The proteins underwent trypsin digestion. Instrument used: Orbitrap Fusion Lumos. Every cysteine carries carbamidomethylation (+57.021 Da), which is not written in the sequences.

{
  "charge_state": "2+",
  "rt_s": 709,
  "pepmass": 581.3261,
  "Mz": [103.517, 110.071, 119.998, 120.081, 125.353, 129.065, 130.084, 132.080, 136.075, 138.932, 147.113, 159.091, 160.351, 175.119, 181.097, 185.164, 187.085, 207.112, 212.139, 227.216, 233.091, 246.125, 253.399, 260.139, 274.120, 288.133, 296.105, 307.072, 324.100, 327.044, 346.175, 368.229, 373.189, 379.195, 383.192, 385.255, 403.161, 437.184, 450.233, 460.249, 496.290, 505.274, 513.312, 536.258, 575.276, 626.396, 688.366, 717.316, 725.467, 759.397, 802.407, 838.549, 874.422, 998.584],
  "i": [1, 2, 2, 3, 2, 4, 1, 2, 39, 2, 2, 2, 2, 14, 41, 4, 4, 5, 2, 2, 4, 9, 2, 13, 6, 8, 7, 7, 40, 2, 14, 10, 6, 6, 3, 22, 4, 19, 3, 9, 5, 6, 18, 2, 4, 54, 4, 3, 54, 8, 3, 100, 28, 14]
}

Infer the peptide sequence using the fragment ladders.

The precursor, m/z 581.3261 with charge state 2+, has neutral mass 1160.638 Da.

y series, read from the C-terminus, beginning at water plus a proton (19.018):
y1 175.119: +156.101 = R
y3 385.255: +210.136 = a mass that would fit L/I + P
y4 513.312: +128.057 = Q
y5 626.396: +113.084 = L/I
y6 725.467: +99.071 = V
y7 838.549: +113.082 = L/I
y8 998.584: +160.035 = C(+57.02)
Interval from the last y ion to the full peptide (MH+): 163.06 = Y

b series, read from the N-terminus, starting from a proton (1.007):
b2 324.100: +323.093 = a mass that would fit C(+57.02) + Y
b3 437.184: +113.084 = L/I

What the steps support is YCLVLQ[210.136 Da]R; they leave the rest open. Mass does not tell L from I, so L stands for either.

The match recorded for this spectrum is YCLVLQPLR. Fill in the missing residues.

PL weighs 210.137, for the gap of 210.136.
The peptide's calculated mass is 1160.638 Da.

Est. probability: 0.99
Ions assigned:
* 136.075 = Imm-Y
* 175.119 = y1
* 246.125 = CL-CO internal
* 274.120 = CL internal
* 296.105 = a2
* 324.100 = b2
* 368.229 = y3-NH3
* 373.189 = CLV internal
* 385.255 = y3
* 437.184 = b3
* 496.290 = y4-NH3
* 513.312 = y4
* 626.396 = y5
* 725.467 = y6
* 838.549 = y7
* 998.584 = y8